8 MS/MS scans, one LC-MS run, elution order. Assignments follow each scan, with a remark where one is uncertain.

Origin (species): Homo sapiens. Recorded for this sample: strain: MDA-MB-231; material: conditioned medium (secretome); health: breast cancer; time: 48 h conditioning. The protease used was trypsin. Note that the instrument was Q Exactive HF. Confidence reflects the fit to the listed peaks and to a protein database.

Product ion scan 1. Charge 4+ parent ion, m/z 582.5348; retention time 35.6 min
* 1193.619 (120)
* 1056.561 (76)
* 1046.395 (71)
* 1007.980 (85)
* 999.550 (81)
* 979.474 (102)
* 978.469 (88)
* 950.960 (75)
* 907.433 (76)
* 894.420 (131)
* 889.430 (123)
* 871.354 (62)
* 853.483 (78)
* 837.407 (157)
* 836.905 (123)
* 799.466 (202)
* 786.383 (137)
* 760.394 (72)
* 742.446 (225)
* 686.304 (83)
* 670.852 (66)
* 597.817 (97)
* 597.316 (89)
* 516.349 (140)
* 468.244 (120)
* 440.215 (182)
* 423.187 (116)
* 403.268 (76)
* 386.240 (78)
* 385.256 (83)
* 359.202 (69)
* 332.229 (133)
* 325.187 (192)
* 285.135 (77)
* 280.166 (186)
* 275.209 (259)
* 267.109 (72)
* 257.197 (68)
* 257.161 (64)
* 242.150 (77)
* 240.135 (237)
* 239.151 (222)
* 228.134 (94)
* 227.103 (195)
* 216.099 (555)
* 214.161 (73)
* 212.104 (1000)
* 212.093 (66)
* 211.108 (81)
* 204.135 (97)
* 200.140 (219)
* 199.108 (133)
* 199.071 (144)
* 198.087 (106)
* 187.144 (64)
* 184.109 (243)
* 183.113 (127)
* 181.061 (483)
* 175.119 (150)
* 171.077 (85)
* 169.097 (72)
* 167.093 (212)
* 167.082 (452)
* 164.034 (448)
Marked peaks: 275.209: y2 +KK, 403.268: y3 +Q, 516.349: y4 +L, 742.446: y6 +PE, 999.550: y8 +EQ, 1193.619: y9 +H[+57.0215], 597.316: y9++, 670.852: y10++ +F, 786.383: y12++ +C[+57.0215]A, 836.905: y13++ +T, 894.420: y14++ +D, 950.960: y15++ +L, 1007.980: y16++ +N, 216.099: b2 +SQ, 257.197: y2-H2O, 385.256: y3-H2O, 386.240: y3-NH3, 853.483: y7-NH3, 198.087: b2-H2O, 199.071: b2-NH3, 325.187: internal PNL, 440.215: internal PNLD, 468.244: internal QPEL, 597.817: y9++ M+1, 837.407: y13++ M+1
Candidate sequences:
#1 SQPNLDTC[+57.0215]AFH[+57.0215]EQPELQKK	55%
#2 SQPNLDTC[+57.0215]AFHE[+57.0215]QPELQKK	15%
Too few site-determining ions to place the modification firmly.
Neutral mass: 2326.110 Da

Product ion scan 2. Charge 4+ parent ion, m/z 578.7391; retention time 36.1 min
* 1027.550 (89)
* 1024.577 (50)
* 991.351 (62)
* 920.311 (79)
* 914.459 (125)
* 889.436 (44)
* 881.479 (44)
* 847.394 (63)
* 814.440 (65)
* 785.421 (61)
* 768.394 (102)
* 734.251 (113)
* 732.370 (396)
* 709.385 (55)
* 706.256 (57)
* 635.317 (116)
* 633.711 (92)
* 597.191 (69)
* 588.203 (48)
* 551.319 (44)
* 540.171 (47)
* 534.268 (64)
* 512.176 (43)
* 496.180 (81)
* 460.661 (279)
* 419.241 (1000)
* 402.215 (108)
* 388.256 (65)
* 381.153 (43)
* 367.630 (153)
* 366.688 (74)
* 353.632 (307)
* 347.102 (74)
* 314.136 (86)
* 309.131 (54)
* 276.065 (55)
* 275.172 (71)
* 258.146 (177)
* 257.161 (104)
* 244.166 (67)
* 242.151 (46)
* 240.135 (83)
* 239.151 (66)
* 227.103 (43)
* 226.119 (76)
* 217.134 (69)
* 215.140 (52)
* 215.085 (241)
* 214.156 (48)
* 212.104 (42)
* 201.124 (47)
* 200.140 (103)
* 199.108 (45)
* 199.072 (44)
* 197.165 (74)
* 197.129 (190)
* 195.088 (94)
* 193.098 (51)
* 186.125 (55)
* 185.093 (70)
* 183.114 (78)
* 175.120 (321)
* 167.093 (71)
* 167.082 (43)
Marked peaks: 175.120: y1 +R, 419.241: y3 +PF, 534.268: y4 +D, 635.317: y5 +T, 732.370: y6 +P, 366.688: y6++, 847.394: y7 +D, 540.171: b4, 597.191: b5 +G, 734.251: b6 +H, 367.630: b6++, 920.311: b8 +AD, 460.661: b8++, 991.351: b9 +A, 496.180: b9++, 633.711: b11++ +C[+57.0215]D, 402.215: y3-NH3, 215.085: a2, 512.176: a4, 706.256: a6, 167.093: internal HG-CO, 195.088: internal HG, 199.108: internal PT, 200.140: internal AK, 276.065: internal C[+57.0215]D, 314.136: internal DPT, 347.102: internal DAC[+57.0215], 381.153: internal GHAD
Candidate sequences:
#1 C[+39.9949]VC[+57.0215]HGHADAC[+57.0215]DAKDPTDPFR	70%
Neutral mass: 2310.927 Da

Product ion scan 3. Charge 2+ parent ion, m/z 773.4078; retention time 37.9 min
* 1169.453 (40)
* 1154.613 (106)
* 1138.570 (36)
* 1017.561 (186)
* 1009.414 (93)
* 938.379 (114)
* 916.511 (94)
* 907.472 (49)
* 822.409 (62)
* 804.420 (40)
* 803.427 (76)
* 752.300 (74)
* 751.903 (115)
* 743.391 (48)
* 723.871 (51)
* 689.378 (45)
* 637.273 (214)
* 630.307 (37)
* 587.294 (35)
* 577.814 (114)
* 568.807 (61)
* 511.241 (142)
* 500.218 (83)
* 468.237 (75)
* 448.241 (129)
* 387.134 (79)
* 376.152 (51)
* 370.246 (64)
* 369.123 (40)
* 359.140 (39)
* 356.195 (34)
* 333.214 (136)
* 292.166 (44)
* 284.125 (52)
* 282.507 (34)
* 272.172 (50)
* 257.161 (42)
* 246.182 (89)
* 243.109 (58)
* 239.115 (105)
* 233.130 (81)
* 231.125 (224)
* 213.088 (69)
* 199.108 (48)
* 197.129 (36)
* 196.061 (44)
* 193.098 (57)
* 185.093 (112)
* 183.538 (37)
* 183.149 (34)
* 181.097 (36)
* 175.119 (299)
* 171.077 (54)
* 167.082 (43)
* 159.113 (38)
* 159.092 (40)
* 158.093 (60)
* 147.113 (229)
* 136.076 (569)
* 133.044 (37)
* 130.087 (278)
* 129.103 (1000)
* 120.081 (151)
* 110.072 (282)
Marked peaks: 147.113: y1 +K, 246.182: y2 +V, 333.214: y3 +S, 448.241: y4 +D, 689.378: y6 +QI, 803.427: y7 +N, 916.511: y8 +L, 1017.561: y9 +T, 1154.613: y10 +H, 577.814: y10++, 630.307: b5, 743.391: b6 +L, 129.103: y1-H2O, 130.087: y1-NH3, 568.807: y10-H2O++, 511.241: b4-H2O, 356.195: internal LNQ, 110.072: immonium H, 136.076: immonium Y
Candidate sequences:
#1 [+43.0058]-GYKHTLNQIDSVK	80%
Neutral mass: 1544.801 Da

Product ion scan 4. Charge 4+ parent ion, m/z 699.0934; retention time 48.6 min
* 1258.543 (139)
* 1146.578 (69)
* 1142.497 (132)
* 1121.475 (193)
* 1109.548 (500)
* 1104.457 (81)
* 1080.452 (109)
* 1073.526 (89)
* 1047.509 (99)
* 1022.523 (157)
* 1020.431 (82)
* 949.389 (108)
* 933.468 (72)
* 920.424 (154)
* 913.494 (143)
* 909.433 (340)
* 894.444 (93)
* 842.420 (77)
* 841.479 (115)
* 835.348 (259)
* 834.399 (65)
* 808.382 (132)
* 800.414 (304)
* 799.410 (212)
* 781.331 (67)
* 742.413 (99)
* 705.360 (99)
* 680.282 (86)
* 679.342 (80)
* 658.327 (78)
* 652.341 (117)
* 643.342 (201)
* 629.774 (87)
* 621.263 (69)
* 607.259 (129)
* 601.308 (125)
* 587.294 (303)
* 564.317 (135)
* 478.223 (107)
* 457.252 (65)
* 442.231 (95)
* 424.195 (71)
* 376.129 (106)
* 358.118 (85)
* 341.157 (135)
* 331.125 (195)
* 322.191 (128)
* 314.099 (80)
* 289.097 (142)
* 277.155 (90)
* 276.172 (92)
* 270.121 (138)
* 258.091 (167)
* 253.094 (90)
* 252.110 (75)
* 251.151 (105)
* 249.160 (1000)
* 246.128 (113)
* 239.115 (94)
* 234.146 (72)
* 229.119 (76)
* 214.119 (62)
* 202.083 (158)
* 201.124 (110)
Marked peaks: 270.121: y2 +NH, 341.157: y3 +A, 607.259: y5 +EH, 835.348: y7 +PM, 949.389: y8 +N, 1020.431: y9 +A, 1121.475: y10 +T, 1258.543: y11 +H, 629.774: y11++, 842.420: y15++, 658.327: y23++++, 277.155: b2 +YI, 478.223: b4 +SN, 252.110: y2-H2O, 253.094: y2-NH3, 1104.457: y10-NH3, 621.263: y11-NH3++, 249.160: a2, 331.125: internal SNE, 424.195: internal HTAN, 442.231: internal VEVN, 680.282: internal PMEHAN
Candidate sequences:
#1 YISNEFKVEVNVIHTANPMEHANH	90%
Modified residues: none; Mass error: +3.7 ppm; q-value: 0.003; Protein match: Calsyntenin-1 (CLSTN1, O94985); Protein's organism: Homo sapiens; Neutral mass: 2792.344 Da; Cleavage: one end was not made by the enzyme; Residues the ladder does not order: S3-N4, E5-E9, V10-I13, P18-M19, E20-H21, N23-H24

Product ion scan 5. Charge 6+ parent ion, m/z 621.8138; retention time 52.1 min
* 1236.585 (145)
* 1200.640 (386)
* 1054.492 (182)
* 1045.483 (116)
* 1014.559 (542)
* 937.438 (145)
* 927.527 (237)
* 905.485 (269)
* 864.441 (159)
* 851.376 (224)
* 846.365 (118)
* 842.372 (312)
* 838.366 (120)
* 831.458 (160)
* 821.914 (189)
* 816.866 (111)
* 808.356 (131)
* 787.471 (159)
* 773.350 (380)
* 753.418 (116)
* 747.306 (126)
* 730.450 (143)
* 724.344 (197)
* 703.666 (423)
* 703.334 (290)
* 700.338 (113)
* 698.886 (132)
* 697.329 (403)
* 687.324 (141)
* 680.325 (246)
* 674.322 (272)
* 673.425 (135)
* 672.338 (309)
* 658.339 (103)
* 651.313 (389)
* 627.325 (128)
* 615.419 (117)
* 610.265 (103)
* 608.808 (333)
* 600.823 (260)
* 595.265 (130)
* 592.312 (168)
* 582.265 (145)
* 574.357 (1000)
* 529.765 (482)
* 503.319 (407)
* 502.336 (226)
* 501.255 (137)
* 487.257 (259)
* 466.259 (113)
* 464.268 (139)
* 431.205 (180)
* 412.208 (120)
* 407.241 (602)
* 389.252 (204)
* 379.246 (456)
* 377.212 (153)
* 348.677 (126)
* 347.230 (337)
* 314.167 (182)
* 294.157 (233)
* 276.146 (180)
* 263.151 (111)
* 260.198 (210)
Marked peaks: nothing assigned
Candidate sequences: not identified
Neutral mass: 3724.839 Da

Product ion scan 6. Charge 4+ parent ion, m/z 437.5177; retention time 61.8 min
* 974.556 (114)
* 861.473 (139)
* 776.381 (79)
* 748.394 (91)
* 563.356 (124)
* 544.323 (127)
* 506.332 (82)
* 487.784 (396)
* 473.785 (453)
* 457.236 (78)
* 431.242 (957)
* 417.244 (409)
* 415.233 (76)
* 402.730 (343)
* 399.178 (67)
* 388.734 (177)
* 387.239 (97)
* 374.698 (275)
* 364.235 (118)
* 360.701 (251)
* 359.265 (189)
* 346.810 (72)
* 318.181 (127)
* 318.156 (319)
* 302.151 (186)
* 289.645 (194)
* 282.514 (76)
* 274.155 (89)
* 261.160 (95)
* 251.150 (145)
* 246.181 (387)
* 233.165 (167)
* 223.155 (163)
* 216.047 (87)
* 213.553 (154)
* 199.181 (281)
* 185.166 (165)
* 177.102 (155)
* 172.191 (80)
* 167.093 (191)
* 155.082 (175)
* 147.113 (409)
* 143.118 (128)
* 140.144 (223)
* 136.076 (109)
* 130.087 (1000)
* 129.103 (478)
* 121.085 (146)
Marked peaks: 147.113: y1 +K, 246.181: y2 +V, 359.265: y3 +L, 506.332: y4 +F, 563.356: y5 +G, 364.235: b3 +ILH, 402.730: b6++ +VFH[+57.0215], 861.473: b7 +G, 431.242: b7++, 974.556: b8 +L, 487.784: b8++, 544.323: b9++ +L, 129.103: y1-H2O, 130.087: y1-NH3, 199.181: a2, 155.082: internal PG, 223.155: internal LH-CO, 233.165: internal FL-CO, 251.150: internal LH, 261.160: internal FL, 302.151: internal PGF, 318.181: internal GFL, 399.178: internal FH[+57.0215]G, 415.233: internal LPGF
Candidate sequences:
#1 ILHVFH[+57.0215]GLLPGFLVK	60%
#2 [+57.0215]-ILHVFHGLLPGFLVK	5%
#3 ILH[+57.0215]VFHGLLPGFLVK	5%
Too few site-determining ions to place the modification firmly.
Neutral mass: 1746.042 Da

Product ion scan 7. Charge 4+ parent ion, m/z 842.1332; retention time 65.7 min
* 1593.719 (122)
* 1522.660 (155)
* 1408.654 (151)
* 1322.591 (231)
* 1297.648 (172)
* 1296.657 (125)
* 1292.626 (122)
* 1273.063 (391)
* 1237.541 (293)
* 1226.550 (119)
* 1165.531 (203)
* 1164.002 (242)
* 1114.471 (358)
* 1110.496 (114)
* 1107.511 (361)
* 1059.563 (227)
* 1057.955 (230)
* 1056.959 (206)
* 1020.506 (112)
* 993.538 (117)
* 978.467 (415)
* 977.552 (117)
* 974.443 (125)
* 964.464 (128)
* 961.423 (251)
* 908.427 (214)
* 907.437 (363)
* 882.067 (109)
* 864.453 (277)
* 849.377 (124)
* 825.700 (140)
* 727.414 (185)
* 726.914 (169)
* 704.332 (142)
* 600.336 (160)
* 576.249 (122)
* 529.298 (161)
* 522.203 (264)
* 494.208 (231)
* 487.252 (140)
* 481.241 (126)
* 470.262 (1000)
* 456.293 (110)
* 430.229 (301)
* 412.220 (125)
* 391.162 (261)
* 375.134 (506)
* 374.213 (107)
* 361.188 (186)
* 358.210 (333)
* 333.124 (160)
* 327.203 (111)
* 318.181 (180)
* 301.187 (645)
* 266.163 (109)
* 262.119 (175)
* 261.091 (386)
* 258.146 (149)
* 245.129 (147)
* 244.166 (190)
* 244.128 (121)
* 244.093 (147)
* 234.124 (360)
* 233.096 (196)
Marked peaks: 244.166: y2 +PK, 301.187: y3 +G, 430.229: y4 +E, 529.298: y5 +V, 600.336: y6 +A, 907.437: y8 +C[+57.0215]F, 978.467: y9 +A, 1107.511: y10 +E, 1292.626: y11 +K[+57.0215], 704.332: y12++ +D, 1593.719: y14 +AD, 1056.959: y18++, 1114.471: y19++ +D, 1164.002: y20++ +V, 1237.541: y21++ +F, 1273.063: y22++ +A, 1322.591: y23++ +V, 882.067: y23+++, 412.220: y4-H2O, 318.181: internal FVA, 361.188: internal NFV, 375.134: internal MEN, 391.162: internal ENF, 522.203: internal MENF
Candidate sequences:
#1 TVMENFVAFVDKC[+57.0215]C[+57.0215]AADDK[+57.0215]EAC[+57.0215]FAVEGPK	65%
#2 TVMENFVAFVDKC[+57.0215]C[+57.0215]AADD[+57.0215]KEAC[+57.0215]FAVEGPK	10%
Too few site-determining ions to place the modification firmly.
Neutral mass: 3364.504 Da

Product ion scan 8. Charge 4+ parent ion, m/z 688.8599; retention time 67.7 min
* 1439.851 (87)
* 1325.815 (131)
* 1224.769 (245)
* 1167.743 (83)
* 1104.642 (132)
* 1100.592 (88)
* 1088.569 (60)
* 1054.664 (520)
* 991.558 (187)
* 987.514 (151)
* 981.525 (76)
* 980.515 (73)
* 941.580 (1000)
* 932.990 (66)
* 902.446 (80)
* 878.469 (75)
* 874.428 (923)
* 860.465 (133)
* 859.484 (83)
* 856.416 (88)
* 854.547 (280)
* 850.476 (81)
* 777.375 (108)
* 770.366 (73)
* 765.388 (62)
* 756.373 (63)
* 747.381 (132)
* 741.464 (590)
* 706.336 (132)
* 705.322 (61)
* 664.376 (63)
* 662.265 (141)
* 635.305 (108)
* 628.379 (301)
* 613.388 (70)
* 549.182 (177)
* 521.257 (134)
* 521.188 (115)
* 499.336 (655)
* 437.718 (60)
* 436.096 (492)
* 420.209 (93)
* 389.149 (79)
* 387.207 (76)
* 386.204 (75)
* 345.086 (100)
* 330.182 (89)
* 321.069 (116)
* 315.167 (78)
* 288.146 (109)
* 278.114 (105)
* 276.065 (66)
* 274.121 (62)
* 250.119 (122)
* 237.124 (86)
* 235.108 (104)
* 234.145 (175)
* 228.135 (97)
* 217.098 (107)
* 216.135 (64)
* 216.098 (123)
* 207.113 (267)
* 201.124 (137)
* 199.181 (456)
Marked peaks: 234.145: y2 +SK, 420.209: y4 +GE, 521.257: y5 +T, 635.305: y6 +N, 706.336: y7 +A, 777.375: y8 +A, 874.428: y9 +P, 437.718: y9++, 987.514: y10 +I, 1100.592: y11 +L, 932.990: y17++, 387.207: b3 +LIC[+57.0215], 662.265: b5 +C[+57.0215]D, 216.135: y2-H2O, 856.416: y9-H2O, 199.181: a2, 389.149: internal C[+57.0215]DI, 436.096: internal C[+57.0215]C[+57.0215]D, 549.182: internal IC[+57.0215]C[+57.0215]D
Candidate sequences:
#1 LIC[+57.0215]C[+57.0215]DILDVLDKH[+57.0215]LIPAANTGESK	40%
#2 LIC[+57.0215]C[+57.0215]DILDVLDK[+57.0215]HLIPAANTGESK	10%
#3 LIC[+57.0215]C[+57.0215]DILD[+57.0215]VLDKHLIPAANTGESK	10%
#4 LIC[+57.0215]C[+57.0215]DILDVLD[+57.0215]KHLIPAANTGESK	10%
Too few site-determining ions to place the modification firmly.
Neutral mass: 2751.410 Da